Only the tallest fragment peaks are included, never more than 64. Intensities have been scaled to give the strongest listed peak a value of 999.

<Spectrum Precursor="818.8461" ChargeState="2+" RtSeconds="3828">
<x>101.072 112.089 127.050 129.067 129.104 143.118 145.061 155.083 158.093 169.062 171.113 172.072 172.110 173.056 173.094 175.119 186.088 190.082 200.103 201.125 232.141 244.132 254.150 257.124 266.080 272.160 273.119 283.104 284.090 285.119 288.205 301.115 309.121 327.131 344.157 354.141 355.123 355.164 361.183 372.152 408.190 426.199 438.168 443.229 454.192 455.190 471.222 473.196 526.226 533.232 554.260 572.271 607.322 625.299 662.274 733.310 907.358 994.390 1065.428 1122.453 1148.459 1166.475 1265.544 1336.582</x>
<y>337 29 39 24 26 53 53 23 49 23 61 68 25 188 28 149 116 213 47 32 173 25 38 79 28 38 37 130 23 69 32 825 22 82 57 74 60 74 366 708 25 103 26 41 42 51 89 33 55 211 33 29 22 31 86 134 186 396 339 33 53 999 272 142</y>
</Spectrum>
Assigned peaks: [(101.072, "imm Q"), (112.089, "imm R-NH3"), (143.118, "internal-AV-CO"), (145.061, "a2"), (155.083, "internal-TA-H2O"), (158.093, "y1-NH3"), (171.113, "internal-AV"), (173.056, "b2"), (173.094, "internal-TA"), (175.119, "y1"), (186.088, "internal-GQ"), (200.103, "internal-QA"), (201.125, "internal-VT"), (232.141, "y2"), (254.150, "internal-AVT-H2O"), (257.124, "internal-GQA"), (272.160, "internal-AVT"), (273.119, "a3"), (283.104, "b3-H2O"), (284.090, "b3-NH3"), (301.115, "b3"), (344.157, "y3-NH3"), (354.141, "b4-H2O"), (355.123, "b4-NH3"), (361.183, "y3"), (372.152, "b4"), (454.192, "b5-NH3"), (471.222, "b5"), (533.232, "y5"), (554.260, "b6-H2O"), (572.271, "b6"), (625.299, "b7-H2O"), (662.274, "y6"), (733.310, "y7"), (907.358, "y8"), (994.390, "y9"), (1065.428, "y10"), (1148.459, "y11-H2O"), (1166.475, "y11"), (1265.544, "y12"), (1336.582, "y13")]
Assignment: DGQAVTASC[Propionamide]AEGDEGR [0.90]
Chemical formula: C62H101N21O29S
Mass error: -1.1 ppm
Matched intensity: 86%
Cleavages seen: 13 of 15
Protein's organism: Bordetella bronchiseptica
Neutral mass: 1635.678 Da

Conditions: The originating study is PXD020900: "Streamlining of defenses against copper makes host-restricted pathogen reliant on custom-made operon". The origin of the sample is Bordetella bronchiseptica. Conditions of this sample: material: cells; medium: Stainer-Scholte medium. Digestion protease: trypsin. Data were collected on Q Exactive.